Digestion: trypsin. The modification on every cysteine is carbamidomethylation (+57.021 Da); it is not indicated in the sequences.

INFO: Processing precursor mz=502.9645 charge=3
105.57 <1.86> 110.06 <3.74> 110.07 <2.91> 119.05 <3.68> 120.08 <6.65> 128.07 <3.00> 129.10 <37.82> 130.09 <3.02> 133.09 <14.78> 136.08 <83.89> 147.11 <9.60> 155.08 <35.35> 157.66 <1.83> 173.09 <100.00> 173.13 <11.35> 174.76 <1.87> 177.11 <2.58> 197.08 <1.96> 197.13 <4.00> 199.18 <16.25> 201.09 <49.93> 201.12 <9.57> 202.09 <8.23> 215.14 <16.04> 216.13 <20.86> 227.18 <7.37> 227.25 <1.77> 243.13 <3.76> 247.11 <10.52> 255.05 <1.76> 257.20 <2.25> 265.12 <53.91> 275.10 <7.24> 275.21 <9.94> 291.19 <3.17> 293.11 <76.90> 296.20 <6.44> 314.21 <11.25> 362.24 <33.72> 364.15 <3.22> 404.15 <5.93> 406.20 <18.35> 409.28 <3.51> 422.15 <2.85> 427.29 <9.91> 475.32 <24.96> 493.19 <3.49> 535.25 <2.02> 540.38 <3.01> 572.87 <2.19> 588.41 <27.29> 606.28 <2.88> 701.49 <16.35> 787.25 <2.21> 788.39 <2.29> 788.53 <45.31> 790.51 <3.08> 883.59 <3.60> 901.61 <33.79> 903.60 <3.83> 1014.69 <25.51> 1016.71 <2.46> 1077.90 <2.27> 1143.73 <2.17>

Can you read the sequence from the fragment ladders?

The precursor's neutral mass is 1505.872 Da, given m/z 502.9645 and charge 3+.

The y ladder begins at 19.018 (water plus a proton) and is read from the C-terminus:
y1 147.11: +128.09 = K
y2 275.21: +128.10 = K
y3 362.24: +87.03 = S
y4 475.32: +113.08 = L/I
y5 588.41: +113.09 = L/I
y6 701.49: +113.08 = L/I
y7 788.53: +87.04 = S
y8 901.61: +113.08 = L/I
y9 1014.69: +113.08 = L/I
y10 1143.73: +129.04 = E
Taking the last y ion from MH+ leaves 363.15 = a gap of unknown composition

For the b series, read from the N-terminus and start from a proton (1.007):
b2 201.09: +200.08 = a gap that could be A + E
b3 364.15: +163.06 = Y
b4 493.19: +129.04 = E

Reading, N- to C-terminus: <200.08>YELLSLLLSKK (unresolved stretches are given as masses). Read L as L or I.

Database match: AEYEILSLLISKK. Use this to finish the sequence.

- AE: calculated 200.080, observed 200.08
Peptide mass: 1505.870 Da (calculated).

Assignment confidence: 99%
Identified fragments: y1 = 147.11, y2 = 275.21, y3 = 362.24, y4 = 475.32, y5 = 588.41, y6 = 701.49, y7 = 788.53, y8 = 901.61, y9 = 1014.69, y10 = 1143.73, b2 = 201.09, b3 = 364.15, b4 = 493.19, y1-H2O = 129.10, y1-NH3 = 130.09, y2-H2O = 257.20, y8-H2O = 883.59, a2 = 173.09, internal LS-CO = 173.13, internal IL-CO = 199.18, internal LS = 201.12, internal EI-CO = 215.14, internal SK = 216.13, internal IL = 227.18, internal EI = 243.13, internal EY-CO = 265.12, internal EY-H2O = 275.10, internal EY = 293.11, internal ILS-H2O = 296.20, internal ILS = 314.21, internal EYE-H2O = 404.15, internal YEI = 406.20, internal EYE = 422.15, internal ILSL = 427.29, Imm-Y = 136.08, b2 isotope = 202.09